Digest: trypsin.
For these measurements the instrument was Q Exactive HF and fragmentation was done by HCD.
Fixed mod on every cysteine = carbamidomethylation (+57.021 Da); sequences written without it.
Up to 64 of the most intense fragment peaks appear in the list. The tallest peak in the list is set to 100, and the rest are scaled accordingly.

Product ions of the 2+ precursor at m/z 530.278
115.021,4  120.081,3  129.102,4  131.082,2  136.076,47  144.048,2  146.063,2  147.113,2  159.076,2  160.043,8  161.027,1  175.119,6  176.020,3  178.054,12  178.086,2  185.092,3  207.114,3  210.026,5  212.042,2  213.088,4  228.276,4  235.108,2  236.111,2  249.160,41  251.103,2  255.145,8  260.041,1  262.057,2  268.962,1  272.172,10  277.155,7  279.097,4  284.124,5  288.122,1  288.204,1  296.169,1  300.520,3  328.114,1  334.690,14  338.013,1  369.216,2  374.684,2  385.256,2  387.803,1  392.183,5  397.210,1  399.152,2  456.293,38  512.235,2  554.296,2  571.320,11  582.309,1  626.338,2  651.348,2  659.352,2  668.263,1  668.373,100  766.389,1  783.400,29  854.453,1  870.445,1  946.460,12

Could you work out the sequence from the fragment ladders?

The 2+ precursor ion, m/z 530.278, has neutral mass 1058.541 Da.

y ladder from the C-terminus, baseline water + proton = 19.018:
y1 175.119: +156.101 = R
y2 272.172: +97.053 = P
y3 385.256: +113.084 = L/I
y4 456.293: +71.037 = A
y5 571.320: +115.027 = D
y6 668.373: +97.053 = P
y7 783.400: +115.027 = D
y8 946.460: +163.060 = Y
Final y -> MH+: 113.09 = L/I

Reading from the N-terminal end, the b series starts at a proton (1.007):
b2 277.155: +276.148 = tentatively L/I + Y, order unknown
b3 392.183: +115.028 = D

The matched peptide is IYDPDALPR, calculated mass 1058.540 Da. The steps do not tell L from I, so the letters chosen there are not shown by the ladders.

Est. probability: 0.99
Peak annotations: y1 at 175.119; y2 at 272.172; y3 at 385.256; y4 at 456.293; y5 at 571.320; y6 at 668.373; y6²⁺ at 334.690; y7 at 783.400; y8 at 946.460; b2 at 277.155; b3 at 392.183; y2-NH3 at 255.145; y5-NH3 at 554.296; y6-NH3 at 651.348; a2 at 249.160; int(DP-CO) at 185.092; int(DP) at 213.088; int(YD-CO) at 251.103; int(YD) at 279.097; int(PDA) at 284.124; int(DPD) at 328.114; int(PDAL) at 397.210; int(DPDA) at 399.152; immonium Y at 136.076